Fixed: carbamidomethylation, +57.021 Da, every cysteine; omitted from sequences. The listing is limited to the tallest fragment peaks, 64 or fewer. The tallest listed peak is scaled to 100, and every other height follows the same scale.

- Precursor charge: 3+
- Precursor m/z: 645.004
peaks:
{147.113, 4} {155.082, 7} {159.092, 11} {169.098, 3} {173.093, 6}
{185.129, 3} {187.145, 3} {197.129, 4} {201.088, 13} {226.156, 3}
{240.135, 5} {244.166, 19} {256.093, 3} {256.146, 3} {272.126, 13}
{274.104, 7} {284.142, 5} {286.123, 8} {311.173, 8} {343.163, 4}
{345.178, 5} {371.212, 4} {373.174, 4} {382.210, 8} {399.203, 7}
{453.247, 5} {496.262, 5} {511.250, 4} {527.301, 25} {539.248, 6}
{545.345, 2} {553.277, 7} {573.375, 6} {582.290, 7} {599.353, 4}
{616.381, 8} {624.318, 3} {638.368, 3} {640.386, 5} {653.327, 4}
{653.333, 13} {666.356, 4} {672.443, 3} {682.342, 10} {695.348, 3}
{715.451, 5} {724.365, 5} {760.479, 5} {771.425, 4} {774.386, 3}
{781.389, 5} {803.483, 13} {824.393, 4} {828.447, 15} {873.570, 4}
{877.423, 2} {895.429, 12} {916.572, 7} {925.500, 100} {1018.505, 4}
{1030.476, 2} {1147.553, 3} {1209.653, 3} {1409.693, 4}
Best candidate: AEAAPAAAAGGGIPGMLPWPK (confident, 99%)
Modified residues: none; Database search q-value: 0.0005; Measured neutral mass: 1931.990 Da; Residues whose order the peaks leave open: A1-E2, P5-A6, P18-W19
Peaks accounted for: 147.113 y_1, 155.082 int. PG, 159.092 immonium W, 169.098 int. AP, 173.093 a_2, 201.088 b_2, 226.156 y_2-H2O, 240.135 int. AAP, 244.166 y_2, 256.146 int. PW-CO, 272.126 b_3, 284.142 int. PW, 286.123 int. PGM, 311.173 int. AAPA, 343.163 b_4, 382.210 int. PAAAA, 399.203 int. IPGM, 496.262 int. PGMLP, 511.250 b_6, 527.301 y_4, 582.290 b_7, 640.386 y_5, 653.327 b_8, 682.342 int. PGMLPW, 724.365 b_9, 771.425 y_6, 781.389 b_10, 828.447 y_7, 877.423 b_12-H2O, 895.429 b_12, 925.500 y_8, 1209.653 y_12

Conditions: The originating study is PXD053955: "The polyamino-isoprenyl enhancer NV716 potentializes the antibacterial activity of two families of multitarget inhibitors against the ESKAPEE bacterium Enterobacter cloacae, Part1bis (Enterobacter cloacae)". Biological source: Enterobacter cloacae. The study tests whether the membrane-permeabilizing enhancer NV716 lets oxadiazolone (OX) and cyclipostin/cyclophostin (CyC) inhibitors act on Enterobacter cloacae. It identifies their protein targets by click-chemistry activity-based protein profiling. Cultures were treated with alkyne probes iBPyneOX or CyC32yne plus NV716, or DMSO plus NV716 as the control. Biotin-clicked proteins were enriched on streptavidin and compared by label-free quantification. Sample conditions: strain: ATCC 23355; material: cell lysate; extract: streptavidin enrichment of click-labelled proteins. The proteins underwent trypsin digestion. Instrument of acquisition: Q Exactive Plus. Multiply charged fragments may be listed at their singly charged m/z, since the data were charge-deconvoluted.